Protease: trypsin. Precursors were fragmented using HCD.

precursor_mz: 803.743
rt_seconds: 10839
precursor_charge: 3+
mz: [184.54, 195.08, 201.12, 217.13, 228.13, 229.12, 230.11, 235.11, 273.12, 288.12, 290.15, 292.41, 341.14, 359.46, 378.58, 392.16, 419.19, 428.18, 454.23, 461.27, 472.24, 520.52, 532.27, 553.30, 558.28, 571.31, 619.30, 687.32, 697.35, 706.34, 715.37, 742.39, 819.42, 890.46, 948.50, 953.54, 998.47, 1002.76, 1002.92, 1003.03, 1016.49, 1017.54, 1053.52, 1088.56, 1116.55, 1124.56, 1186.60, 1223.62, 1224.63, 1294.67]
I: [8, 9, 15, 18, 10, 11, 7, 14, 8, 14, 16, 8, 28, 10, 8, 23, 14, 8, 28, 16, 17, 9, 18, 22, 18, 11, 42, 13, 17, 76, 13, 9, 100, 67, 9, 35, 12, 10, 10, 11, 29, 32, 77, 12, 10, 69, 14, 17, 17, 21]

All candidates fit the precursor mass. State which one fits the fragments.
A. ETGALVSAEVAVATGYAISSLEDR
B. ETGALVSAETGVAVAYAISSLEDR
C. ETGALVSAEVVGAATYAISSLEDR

Best fit: B

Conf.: 0.99
Matched peaks: 201.12 internal-IS | 228.13 internal-GVA | 230.11 internal-TGA | 235.11 internal-AY | 273.12 y2-NH3 | 288.12 b3 | 290.15 y2 | 341.14 b4-H2O | 419.19 y3 | 454.23 b5-H2O | 472.24 b5 | 532.27 y4 | 553.30 b6-H2O | 571.31 b6 | 619.30 y5 | 706.34 y6 | 819.42 y7 | 890.46 y8 | 998.47 b11-H2O | 1016.49 b11 | 1053.52 y9 | 1124.56 y10 | 1186.60 b13 | 1223.62 y11 | 1224.63 y11 iso1 | 1294.67 y12